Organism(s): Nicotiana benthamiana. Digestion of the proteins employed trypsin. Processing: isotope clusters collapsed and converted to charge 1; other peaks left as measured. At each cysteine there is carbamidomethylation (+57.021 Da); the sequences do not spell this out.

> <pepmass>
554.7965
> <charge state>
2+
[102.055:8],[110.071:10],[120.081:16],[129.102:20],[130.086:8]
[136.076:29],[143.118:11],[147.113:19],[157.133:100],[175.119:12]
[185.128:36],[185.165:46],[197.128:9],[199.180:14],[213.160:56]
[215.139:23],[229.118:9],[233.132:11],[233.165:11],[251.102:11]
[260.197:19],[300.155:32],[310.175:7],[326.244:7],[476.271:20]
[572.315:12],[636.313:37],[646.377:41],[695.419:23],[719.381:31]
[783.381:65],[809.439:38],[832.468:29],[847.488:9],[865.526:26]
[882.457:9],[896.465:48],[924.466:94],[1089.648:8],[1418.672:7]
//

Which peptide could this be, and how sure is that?
ALDYGITDLK
How sure: 99%

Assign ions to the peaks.
y1-18 129.102, y1-17 130.086, Y immonium 136.076, y1 147.113, a2 157.133, b2 185.128, IT-18 internal 197.128, IT internal 215.139, LD internal 229.118, y2 260.197, b3 300.155, y4 476.271, y6 646.377, y7 809.439, y8 924.466